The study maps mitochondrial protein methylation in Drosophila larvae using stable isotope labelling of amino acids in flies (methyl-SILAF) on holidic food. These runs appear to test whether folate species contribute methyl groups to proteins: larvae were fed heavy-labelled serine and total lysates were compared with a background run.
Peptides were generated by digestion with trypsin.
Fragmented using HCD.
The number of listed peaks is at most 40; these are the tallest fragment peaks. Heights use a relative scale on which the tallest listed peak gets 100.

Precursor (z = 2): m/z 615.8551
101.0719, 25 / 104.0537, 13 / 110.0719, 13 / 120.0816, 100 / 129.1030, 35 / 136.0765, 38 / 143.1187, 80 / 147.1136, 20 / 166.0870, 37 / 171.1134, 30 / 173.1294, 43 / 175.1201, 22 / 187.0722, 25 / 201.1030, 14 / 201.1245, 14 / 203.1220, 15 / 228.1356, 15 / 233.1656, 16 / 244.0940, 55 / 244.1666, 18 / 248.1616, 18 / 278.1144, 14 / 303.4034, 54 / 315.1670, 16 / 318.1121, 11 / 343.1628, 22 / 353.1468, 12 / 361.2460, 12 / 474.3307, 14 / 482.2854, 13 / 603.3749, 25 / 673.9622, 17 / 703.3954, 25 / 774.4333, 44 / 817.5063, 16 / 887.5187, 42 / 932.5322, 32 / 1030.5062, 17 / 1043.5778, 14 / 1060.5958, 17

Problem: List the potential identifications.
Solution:
1. AVQDTIELLTK	99%

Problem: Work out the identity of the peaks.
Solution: 143.1187 = a2; 129.1030 = y1-H2O; 932.5322 = y8; 171.1134 = b2; 101.0719 = imm. Q; 603.3749 = y5; 147.1136 = y1; 248.1616 = y2; 1060.5958 = y9; 817.5063 = y7; 474.3307 = y4; 361.2460 = y3
Another precursor seems to contribute: DAGVIAGLQVMR/2 at m/z 615.34, with 175.1201 = y1; 187.0722 = b2; 244.0940 = b3; 343.1628 = b4; 703.3954 = y6; 774.4333 = y7; 887.5187 = y8